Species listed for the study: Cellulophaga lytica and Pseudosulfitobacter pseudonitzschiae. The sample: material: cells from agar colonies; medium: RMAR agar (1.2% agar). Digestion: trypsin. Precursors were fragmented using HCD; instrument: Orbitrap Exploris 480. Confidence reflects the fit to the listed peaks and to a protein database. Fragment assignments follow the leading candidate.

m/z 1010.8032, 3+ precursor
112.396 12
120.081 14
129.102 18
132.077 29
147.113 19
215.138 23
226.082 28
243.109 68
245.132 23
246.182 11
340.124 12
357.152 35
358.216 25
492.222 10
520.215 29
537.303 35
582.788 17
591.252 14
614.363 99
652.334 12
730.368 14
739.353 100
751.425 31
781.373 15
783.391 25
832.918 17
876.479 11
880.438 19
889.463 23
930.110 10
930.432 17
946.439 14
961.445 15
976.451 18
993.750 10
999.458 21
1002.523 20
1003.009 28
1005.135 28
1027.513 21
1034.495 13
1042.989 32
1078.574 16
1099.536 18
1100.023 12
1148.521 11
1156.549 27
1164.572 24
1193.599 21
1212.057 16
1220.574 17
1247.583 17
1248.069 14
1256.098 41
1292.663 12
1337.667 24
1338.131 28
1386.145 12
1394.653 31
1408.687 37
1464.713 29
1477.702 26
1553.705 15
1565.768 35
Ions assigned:
120.081  imm(F)
129.102  y(1)-18
147.113  y(1)
226.082  b(2)-17
243.109  b(2)
246.182  y(2)
340.124  b(3)-17
357.152  b(3)
492.222  a(4)
520.215  b(4)
537.303  y(5)
582.788  y(10)^2
591.252  b(5)
652.334  y(6)
739.353  y(13)^2
781.373  y(7)
880.438  y(8)
946.439  b(8)
961.445  y(17)^2
1005.135  prec-17^3
1027.513  y(9)
1042.989  y(18)^2
1099.536  y(19)^2
1156.549  y(20)^2
1164.572  y(10)
1212.057  y(21)-17^2
1220.574  y(21)^2
1247.583  y(22)-17^2
1256.098  y(22)^2
1386.145  y(24)-17^2
1394.653  y(24)^2
1477.702  y(13)
1553.705  b(13)
Sequences that fit:
1. NQNYAQNIYNKSDPTDHFVEDGSFVK | firm, 99%
Modified residues: none | Chemical formula: C133H192N36O46 | Intensity explained: 53% | Bond coverage: 17 of 25 | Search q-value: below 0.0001 | Source protein: TonB-dependent receptor plug (Celly_2141, F0REY7) | Position in protein: 933-958 | Protein's organism: Cellulophaga lytica | Measured neutral mass: 3029.388 Da